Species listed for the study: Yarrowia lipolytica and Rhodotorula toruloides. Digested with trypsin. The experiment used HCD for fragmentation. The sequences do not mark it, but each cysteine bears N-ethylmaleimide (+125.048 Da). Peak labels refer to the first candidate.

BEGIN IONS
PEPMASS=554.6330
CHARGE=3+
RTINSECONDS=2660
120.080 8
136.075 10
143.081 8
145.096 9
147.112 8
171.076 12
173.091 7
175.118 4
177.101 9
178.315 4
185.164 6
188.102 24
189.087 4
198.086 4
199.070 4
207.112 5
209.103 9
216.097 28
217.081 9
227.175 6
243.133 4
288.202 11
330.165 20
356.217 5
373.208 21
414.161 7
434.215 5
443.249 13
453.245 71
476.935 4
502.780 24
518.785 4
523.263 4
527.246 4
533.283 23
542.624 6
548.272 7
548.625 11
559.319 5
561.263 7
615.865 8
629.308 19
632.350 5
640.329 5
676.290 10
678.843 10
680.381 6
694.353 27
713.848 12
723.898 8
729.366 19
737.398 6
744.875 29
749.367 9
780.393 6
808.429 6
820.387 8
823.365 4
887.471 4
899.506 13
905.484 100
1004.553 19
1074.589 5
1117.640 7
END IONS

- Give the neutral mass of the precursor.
  Evaluating 3 × (m/z − 1.00728) gives 1660.877 Da.

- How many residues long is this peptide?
  It contains 16 residues.

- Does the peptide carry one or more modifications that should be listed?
  None to report.

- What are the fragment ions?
  y1	147.11
y3	373.21
y6	680.38
y7	737.40
y8	808.43
y9	905.48
y9++	453.25
y10	1004.55
y10++	502.78
y11	1117.64
y11++	559.32
y12++	615.87
y14++	723.90
b2	216.10
y9-H2O	887.47
b2-H2O	198.09
b2-NH3	199.07
b4-H2O	414.16
b5-H2O	527.25
b6-H2O	640.33
a2	188.10
precursor-H2O+++	548.63
TS-H2O internal	171.08
TS internal	189.09
HA internal	209.10
SE internal	217.08
LI internal	227.18
EL internal	243.13
SEL internal	330.17
ELI internal	356.22
PAGHA internal	434.22
SELI internal	443.25
PAGHAV internal	533.28

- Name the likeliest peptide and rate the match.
  NTSELIVPAGHAVPEK
Certainty: 0.99

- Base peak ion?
  m/z 905.484 is y9: the last 9 residues (PAGHAVPEK), charge 1+.

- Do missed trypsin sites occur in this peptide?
  No.

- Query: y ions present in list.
  y1, y3, y6, y7, y8, y9, y10, y11, y12 and y14.

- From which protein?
  BY PROTMAP: gi|472581682|gb|EMS19405.1| caffeoyl-CoA O-methyltransferase [Rhodosporidium toruloides NP11] gi|647398355|emb|CDR42194.1| RHTO0S06e10814g1_1 [Rhodosporidium toruloides] (FGENESH: predicted gene_3.613, A0A0K3CGM6, Rhodotorula toruloides), residues 55 to 70.